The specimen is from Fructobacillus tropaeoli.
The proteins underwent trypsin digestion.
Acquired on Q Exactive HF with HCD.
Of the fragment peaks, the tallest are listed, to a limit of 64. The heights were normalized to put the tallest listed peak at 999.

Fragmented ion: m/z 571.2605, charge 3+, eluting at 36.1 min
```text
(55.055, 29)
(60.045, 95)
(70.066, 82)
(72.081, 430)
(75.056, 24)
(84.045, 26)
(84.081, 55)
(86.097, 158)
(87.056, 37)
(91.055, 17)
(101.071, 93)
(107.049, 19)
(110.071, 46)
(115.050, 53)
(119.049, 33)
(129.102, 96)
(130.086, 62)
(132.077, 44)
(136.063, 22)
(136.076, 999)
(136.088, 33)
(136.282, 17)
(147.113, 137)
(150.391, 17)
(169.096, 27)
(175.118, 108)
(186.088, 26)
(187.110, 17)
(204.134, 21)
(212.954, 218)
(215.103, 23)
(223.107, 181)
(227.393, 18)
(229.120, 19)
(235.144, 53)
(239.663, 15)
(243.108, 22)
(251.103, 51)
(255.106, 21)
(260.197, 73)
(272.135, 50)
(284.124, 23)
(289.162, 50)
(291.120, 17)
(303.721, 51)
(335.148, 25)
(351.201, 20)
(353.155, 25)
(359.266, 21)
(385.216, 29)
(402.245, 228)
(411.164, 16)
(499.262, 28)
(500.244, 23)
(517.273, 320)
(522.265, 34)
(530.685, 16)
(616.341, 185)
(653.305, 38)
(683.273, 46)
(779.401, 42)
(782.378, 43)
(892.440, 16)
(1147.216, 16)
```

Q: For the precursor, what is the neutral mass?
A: Take the m/z, subtract 1.00728, multiply what remains by 3, and you get 1710.760 Da.

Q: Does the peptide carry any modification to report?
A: No, there is none to report.

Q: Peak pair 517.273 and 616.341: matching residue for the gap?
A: The spacing comes out at 99.068. That corresponds to valine (V), residue mass 99.068.

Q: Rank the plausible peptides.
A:
1. NTHGTDGYSYVDLNR (prob. 99%)

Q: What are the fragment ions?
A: 136.076 (imm(Y)); 72.081 (imm(V)); 517.273 (y4); 402.245 (y3); 616.341 (y5); 223.107 (int YS-CO); 86.097 (imm(L/I)); 175.118 (y1); 60.045 (imm(S)); 251.103 (int YS); 289.162 (y2); 272.135 (y2-NH3); 110.071 (imm(H)); 683.273 (b7); 779.401 (y6); 87.056 (a1); 385.216 (y3-NH3); 499.262 (y4-H2O); 353.155 (b3); 335.148 (b3-H2O); 500.244 (y4-NH3); 215.103 (int VD); 229.120 (int DL); 411.164 (int HGTD)

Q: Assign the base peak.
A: The ion at m/z 136.076 is imm(Y), corresponding to the immonium ion of tyrosine.